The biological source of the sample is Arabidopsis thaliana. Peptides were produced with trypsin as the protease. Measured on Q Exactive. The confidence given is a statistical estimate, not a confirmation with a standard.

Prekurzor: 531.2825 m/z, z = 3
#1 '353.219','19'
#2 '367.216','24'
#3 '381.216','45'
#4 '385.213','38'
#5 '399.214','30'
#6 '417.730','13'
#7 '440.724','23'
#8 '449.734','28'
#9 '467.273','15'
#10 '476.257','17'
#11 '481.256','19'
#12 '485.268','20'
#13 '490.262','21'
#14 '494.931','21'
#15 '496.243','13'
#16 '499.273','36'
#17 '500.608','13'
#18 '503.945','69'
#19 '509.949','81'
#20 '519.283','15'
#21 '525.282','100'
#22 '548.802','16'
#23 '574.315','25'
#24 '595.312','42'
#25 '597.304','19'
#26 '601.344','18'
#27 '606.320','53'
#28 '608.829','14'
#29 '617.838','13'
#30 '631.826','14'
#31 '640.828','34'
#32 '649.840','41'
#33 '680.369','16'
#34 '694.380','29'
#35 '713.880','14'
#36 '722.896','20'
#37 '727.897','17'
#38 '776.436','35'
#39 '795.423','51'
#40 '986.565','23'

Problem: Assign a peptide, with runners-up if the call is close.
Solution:
1) M(+15.99)KDRLHTVVDSFK (prob. 0.99)

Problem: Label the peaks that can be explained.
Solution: 381.216 -> y3, 399.214 -> b6²⁺, 440.724 -> b7-H2O²⁺, 449.734 -> b7²⁺, 490.262 -> b8-H2O²⁺, 496.243 -> y4, 499.273 -> b8²⁺, 509.949 -> prec-CH4SO³⁺, 525.282 -> prec-H2O³⁺, 548.802 -> b9²⁺, 595.312 -> y5, 597.304 -> b10-H2O²⁺, 601.344 -> y10²⁺, 606.320 -> b10²⁺, 640.828 -> b11-H2O²⁺, 649.840 -> b11²⁺, 694.380 -> y6, 722.896 -> y12²⁺, 795.423 -> y7

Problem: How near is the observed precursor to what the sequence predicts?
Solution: The m/z should be 531.2802 in theory, so the error is +4.3 ppm.

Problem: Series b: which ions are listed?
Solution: b6, b7, b8, b9, b10 and b11.

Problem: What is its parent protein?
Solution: PsbP-like protein 1, chloroplastic (PPL1, P82538), residues 215 to 227.

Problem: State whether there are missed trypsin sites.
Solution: It contains 2, located after K2 and R4.